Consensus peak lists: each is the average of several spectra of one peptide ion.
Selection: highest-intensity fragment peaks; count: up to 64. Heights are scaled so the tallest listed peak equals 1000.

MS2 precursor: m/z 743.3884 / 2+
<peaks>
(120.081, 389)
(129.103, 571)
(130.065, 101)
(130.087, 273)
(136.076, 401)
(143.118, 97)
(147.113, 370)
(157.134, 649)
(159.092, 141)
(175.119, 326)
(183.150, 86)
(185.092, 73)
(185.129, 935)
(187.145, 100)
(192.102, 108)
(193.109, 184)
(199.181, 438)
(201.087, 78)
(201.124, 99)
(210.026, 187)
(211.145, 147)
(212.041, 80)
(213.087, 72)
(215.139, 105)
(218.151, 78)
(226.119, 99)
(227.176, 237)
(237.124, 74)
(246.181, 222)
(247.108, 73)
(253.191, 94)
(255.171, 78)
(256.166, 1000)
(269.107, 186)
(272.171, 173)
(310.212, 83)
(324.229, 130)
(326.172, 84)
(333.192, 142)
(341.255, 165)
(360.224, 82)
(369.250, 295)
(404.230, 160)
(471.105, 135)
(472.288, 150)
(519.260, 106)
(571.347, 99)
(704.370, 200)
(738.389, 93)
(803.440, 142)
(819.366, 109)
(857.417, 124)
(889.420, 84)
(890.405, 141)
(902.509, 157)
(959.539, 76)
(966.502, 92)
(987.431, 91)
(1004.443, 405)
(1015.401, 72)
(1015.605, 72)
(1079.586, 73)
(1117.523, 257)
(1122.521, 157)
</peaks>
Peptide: ALALLNANGEN(deam)AWK
Chance of being right: 75%
Lower-ranked matches: ALALLNAN(deam)GENAWK 25%
The site of the modification is ambiguous.
Protein's organism: Escherichia coli
Peaks accounted for (best match):
* 129.10 = y1-18
* 130.09 = y1-17
* 147.11 = y1
* 157.13 = a2
* 159.09 = Imm-W
* 185.13 = b2
* 199.18 = int LL-28
* 227.18 = int LL
* 256.17 = b3
* 333.19 = y2
* 341.26 = a4
* 369.25 = b4
* 404.23 = y3
* 519.26 = y4
* 819.37 = y7
* 890.41 = y8
* 1004.44 = y9
* 1117.52 = y10

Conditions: Source organism: Escherichia coli. Ions fragmented via HCD.